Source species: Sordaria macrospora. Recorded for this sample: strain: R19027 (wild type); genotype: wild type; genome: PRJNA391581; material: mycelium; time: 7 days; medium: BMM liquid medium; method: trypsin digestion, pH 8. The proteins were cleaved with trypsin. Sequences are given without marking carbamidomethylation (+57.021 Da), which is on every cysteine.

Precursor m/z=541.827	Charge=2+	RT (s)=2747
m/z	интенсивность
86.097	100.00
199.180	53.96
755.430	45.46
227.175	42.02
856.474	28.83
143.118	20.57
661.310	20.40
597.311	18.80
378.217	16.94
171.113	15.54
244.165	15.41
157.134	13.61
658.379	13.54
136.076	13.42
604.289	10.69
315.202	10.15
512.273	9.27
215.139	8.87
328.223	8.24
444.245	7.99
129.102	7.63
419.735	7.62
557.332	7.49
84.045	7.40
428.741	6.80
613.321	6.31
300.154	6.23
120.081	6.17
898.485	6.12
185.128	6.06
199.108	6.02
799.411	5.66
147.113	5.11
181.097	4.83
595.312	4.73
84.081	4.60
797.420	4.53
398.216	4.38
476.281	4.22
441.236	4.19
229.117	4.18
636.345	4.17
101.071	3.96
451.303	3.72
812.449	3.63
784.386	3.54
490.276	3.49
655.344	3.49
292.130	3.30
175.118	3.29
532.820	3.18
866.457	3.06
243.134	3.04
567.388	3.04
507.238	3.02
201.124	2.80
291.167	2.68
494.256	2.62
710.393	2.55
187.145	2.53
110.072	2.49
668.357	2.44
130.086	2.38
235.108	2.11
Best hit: LLTPTLEAPK [99%]
Calculated monoisotopic mass: 1081.6383 Da
Share of listed intensity explained: 69%
From protein: Carnitine O-acetyltransferase, mitochondrial (SMACR_01845, A0A8S9A5W8)
Position in protein: 632-641
Peptide ends: one end was not made by the enzyme
Stretches of unproven order: none
Identified fragments:
147.113  y1
244.165  y2
315.202  y3
444.245  y4
557.332  y5
658.379  y6
755.430  y7
378.217  y7++
856.474  y8
428.741  y8++
227.175  b2
328.223  b3
129.102  y1-H2O
130.086  y1-NH3
419.735  y8-H2O++
476.281  y9-H2O++
199.180  a2
532.820  parent-H2O++
171.113  internal-TP-CO
181.097  internal-TP-H2O
187.145  internal-LT-CO
199.108  internal-TP
215.139  internal-LT
243.134  internal-LE
300.154  internal-TPT
441.236  internal-PTLE
512.273  internal-PTLEA
84.045  E-H2O immonium
84.081  K-NH3 immonium
86.097  L/I immonium